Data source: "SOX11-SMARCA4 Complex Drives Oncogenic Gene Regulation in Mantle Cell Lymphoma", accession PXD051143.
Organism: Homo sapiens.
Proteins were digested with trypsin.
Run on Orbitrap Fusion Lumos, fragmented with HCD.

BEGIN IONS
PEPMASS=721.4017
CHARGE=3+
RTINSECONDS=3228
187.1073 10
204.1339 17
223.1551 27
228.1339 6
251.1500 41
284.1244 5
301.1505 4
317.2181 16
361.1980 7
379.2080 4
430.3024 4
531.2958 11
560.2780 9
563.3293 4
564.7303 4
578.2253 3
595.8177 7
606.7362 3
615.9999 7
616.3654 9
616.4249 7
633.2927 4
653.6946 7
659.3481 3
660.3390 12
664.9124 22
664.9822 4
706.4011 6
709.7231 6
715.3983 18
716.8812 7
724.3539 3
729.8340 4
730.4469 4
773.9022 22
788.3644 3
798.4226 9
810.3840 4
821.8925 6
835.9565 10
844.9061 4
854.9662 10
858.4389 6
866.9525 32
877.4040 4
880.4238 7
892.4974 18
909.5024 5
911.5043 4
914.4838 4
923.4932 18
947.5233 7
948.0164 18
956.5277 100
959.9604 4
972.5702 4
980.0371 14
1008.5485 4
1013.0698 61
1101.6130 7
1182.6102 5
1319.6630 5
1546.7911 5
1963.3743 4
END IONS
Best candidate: HLQLAIRNDEELNK(+58.01)LLGK - moderate, 75%
Annotated peaks:
- 187.1073: y2-NH3
- 204.1339: y2
- 223.1551: a2
- 228.1339: internal LN
- 251.1500: b2
- 301.1505: internal NK(+58.01)
- 317.2181: y3
- 361.1980: b3-H2O
- 379.2080: b3
- 430.3024: y4
- 531.2958: b9 2+
- 563.3293: b5
- 595.8177: b10 2+
- 660.3390: b11 2+
- 715.3983: p-H2O 3+
- 716.8812: b12 2+
- 730.4469: y6
- 773.9022: b13 2+
- 835.9565: y14 2+
- 858.4389: b14-NH3 2+
- 866.9525: b14 2+
- 892.4974: y15 2+
- 914.4838: b15-H2O 2+
- 923.4932: b15 2+
- 947.5233: y16-H2O 2+
- 948.0164: y16-NH3 2+
- 956.5277: y16 2+
- 972.5702: y8
- 980.0371: b16 2+
- 1008.5485: b17 2+
- 1013.0698: y17 2+
- 1101.6130: y9
- 1319.6630: b11
- 1546.7911: b13